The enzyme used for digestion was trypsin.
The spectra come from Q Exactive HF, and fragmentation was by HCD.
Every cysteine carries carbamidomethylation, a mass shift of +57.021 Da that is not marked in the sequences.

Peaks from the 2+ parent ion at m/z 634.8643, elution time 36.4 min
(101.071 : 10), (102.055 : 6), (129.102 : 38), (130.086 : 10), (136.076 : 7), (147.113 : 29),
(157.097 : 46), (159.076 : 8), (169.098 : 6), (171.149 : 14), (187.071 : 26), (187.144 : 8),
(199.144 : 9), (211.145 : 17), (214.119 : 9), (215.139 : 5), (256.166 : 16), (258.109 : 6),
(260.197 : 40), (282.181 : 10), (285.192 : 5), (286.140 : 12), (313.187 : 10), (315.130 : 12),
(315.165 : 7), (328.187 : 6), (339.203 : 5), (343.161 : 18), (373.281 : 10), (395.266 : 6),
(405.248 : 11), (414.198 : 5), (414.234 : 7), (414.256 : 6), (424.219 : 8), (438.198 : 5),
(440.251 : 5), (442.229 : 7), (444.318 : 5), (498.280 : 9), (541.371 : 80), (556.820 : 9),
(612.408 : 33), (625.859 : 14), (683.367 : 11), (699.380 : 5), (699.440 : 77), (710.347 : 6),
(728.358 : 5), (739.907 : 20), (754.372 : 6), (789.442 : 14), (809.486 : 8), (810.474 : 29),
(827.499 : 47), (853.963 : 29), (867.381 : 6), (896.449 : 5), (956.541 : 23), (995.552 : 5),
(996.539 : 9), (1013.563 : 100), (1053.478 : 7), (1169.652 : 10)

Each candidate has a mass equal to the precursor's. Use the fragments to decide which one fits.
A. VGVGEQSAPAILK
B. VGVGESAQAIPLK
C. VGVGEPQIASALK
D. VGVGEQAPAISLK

Option A, VGVGEQSAPAILK.

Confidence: 0.99
Fragment matches: 147.113 y1 +K | 260.197 y2 +L | 373.281 y3 +I | 444.318 y4 +A | 541.371 y5 +P | 612.408 y6 +A | 699.440 y7 +S | 827.499 y8 +Q | 414.256 y8^2 | 956.541 y9 +E | 1013.563 y10 +G | 556.820 y11^2 +V | 1169.652 y12 +G | 157.097 b2 +VG | 256.166 b3 +V | 313.187 b4 +G | 442.229 b5 +E | 728.358 b8 +QSA | 896.449 b10 +PA | 130.086 y1-NH3 | 809.486 y8-H2O | 810.474 y8-NH3 | 405.248 y8-H2O^2 | 995.552 y10-H2O | 996.539 y10-NH3 | 498.280 y10-H2O^2 | 424.219 b5-H2O | 710.347 b8-H2O | 129.102 a2 | 285.192 a4 | 414.234 a5 | 625.859 p-H2O^2 | 159.076 internal-SA | 169.098 internal-AP | 187.071 internal-GE | 214.119 internal-GVG | 258.109 internal-EQ | 282.181 internal-PAI | 286.140 internal-VGE | 315.130 internal-GEQ | 343.161 internal-GVGE | 395.266 internal-PAIL | 414.198 internal-VGEQ | 101.071 imm Q | 102.055 imm E